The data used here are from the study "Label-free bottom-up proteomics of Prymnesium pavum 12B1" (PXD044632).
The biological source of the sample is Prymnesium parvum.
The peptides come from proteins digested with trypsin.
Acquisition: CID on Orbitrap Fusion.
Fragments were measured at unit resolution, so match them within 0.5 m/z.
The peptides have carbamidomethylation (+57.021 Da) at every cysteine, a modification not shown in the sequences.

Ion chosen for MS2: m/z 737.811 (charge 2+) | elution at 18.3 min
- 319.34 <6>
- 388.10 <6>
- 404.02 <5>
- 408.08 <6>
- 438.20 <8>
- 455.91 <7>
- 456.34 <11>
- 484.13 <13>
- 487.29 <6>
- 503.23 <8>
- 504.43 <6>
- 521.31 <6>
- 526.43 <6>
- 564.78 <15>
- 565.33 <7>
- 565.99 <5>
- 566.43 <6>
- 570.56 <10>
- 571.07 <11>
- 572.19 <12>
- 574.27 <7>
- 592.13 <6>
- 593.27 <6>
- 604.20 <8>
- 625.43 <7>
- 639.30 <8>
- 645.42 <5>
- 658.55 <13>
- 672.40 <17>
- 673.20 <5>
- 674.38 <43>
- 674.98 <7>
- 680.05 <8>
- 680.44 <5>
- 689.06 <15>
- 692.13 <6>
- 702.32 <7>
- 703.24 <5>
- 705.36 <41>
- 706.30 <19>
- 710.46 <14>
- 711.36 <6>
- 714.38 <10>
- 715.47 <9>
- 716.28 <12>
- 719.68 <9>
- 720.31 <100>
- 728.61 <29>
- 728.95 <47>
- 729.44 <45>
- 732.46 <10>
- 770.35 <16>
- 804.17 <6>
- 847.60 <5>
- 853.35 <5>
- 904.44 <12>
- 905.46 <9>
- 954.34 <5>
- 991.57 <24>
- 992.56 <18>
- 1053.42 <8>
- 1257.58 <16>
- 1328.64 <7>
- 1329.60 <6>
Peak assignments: a4 (456.34) | b4 (484.13) | y5 (503.23) | y11²⁺ or b11²⁺ (564.78) | b5 (571.07) | y12²⁺ (593.27) | y6 (604.20) | y7-H2O (714.38) | prec-H2O²⁺ (728.95) | y7 (732.46) | y8 (847.60) | b8-H2O (853.35) | y9 (904.44) | b9-H2O (954.34) | y10 (991.57) | y10 isotope (992.56) | b10-H2O (1053.42) | b12 (1257.58)
Proposed peptides: {"[Formyl]-TCGHSGDQTVGEAK": 0.90}
PTMs: formylation on the N-terminus
Elemental formula: C57H91N19O25S
Theoretical neutral mass: 1473.6154 Da
Intensity explained: 28%
Backbone bonds with an ion: 8 of 13
Protein match: Uncharacterized protein (AB1Y20_016539, A0AB34ICS9)
Taxon: Prymnesium parvum
Neutral mass: 1473.607 Da